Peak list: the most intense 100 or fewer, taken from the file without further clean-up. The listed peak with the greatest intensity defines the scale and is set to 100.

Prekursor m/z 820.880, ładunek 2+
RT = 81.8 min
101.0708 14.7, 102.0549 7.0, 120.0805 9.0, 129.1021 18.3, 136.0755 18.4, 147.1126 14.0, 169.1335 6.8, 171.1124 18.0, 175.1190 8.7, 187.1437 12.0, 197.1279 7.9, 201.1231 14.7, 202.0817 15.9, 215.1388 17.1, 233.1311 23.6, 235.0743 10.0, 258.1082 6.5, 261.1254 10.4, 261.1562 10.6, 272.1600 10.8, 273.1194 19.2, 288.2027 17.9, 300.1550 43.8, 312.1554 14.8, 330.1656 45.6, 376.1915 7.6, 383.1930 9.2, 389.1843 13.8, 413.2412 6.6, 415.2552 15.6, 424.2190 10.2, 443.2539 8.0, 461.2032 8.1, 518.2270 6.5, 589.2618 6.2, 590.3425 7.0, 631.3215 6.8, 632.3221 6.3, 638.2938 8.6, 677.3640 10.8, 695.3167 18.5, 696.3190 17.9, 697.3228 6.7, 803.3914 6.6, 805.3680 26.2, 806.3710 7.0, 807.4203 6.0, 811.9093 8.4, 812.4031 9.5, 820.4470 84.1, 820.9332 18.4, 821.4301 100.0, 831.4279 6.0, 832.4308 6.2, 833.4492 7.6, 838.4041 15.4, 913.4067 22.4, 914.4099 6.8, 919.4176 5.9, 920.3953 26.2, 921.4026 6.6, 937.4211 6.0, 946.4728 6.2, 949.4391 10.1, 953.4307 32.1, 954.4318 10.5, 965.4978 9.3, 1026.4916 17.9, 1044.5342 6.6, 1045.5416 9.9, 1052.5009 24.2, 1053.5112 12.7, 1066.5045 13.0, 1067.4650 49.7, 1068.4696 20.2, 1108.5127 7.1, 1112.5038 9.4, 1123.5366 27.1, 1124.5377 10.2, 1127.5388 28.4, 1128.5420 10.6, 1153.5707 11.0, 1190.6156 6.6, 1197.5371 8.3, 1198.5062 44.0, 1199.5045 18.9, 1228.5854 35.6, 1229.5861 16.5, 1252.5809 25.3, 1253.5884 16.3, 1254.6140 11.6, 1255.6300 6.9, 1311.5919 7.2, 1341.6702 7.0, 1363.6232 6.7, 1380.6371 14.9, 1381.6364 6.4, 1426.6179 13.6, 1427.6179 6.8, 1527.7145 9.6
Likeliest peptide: ITDIMFDGTDEDLR
Estimated confidence: 0.85
Other contenders: ITDIMFN(deam)GTDEDLR, probability 0.05
Another sequence also explains some of the peaks.
Mods: none | Calculated mass: 1639.7400 Da | Matched intensity: 26% | Precursor neutral mass: 1639.745 Da
Assignments (top candidate):
  175.1190 y1
  288.2027 y2
  805.3680 y7
  920.3953 y8
  1067.4650 y9
  1198.5062 y10
  1311.5919 y11
  1426.6179 y12
  215.1388 b2
  330.1656 b3
  443.2539 b4
  197.1279 b2-H2O
  312.1554 b3-H2O
  187.1437 a2
  415.2552 a4
  461.2032 internal-TDIM
  102.0549 immonium E
  120.0805 immonium F
  806.3710 y7 isotope
  921.4026 y8 isotope
  1068.4696 y9 isotope
  1199.5045 y10 isotope
  1427.6179 y12 isotope
Likely co-fragmented peptide: M(ox)LQEAVDSLFDNSR (2+, m/z 820.88): b2 261.1254, y3 376.1915, b3 389.1843, b4 518.2270, b5 589.2618, y5 638.2938, y7 838.4041, y8 953.4307, y9 1052.5009, y10 1123.5366, y11 1252.5809, y12 1380.6371

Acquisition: Protease for the digest: trypsin. MS/MS on Orbitrap Exploris 480, fragmentation by HCD.